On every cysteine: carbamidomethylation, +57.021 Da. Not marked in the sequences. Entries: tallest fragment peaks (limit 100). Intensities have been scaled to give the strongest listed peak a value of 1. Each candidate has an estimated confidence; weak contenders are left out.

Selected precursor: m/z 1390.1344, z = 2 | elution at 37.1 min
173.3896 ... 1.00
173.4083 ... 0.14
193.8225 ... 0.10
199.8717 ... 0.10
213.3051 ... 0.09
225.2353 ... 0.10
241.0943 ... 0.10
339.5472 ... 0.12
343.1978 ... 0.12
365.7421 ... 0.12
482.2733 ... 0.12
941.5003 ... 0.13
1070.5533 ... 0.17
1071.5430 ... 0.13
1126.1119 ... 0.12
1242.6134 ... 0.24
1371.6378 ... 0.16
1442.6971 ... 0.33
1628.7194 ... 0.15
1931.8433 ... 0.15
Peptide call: LENGLYASSTDADAEGDEGGYYLLGAK
ID confidence: probable, 90%
Molecular formula: C120H179N29O47
Theoretical neutral mass: 2778.2508 Da
Precursor mass error: +1.2 ppm
Bond coverage: 7 of 26
Order not shown by the fragments: L1-S8, S9-D11, A12-D13, G16-D17, G19-K27
Fragment ions:
mz,ion
941.5003,y9
1070.5533,y10
1242.6134,y12
1371.6378,y13
1442.6971,y14
1628.7194,y16
1931.8433,y19

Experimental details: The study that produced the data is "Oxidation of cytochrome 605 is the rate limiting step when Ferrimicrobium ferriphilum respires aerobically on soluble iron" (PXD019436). Species of origin: Ferrimicrobium acidiphilum DSM 19497. The sample: run type: fraction series; strain: DSM 19497; material: cells; fraction: basic reverse phase fraction 07. Cleaved with trypsin. MS/MS on Orbitrap Fusion, fragmentation by HCD.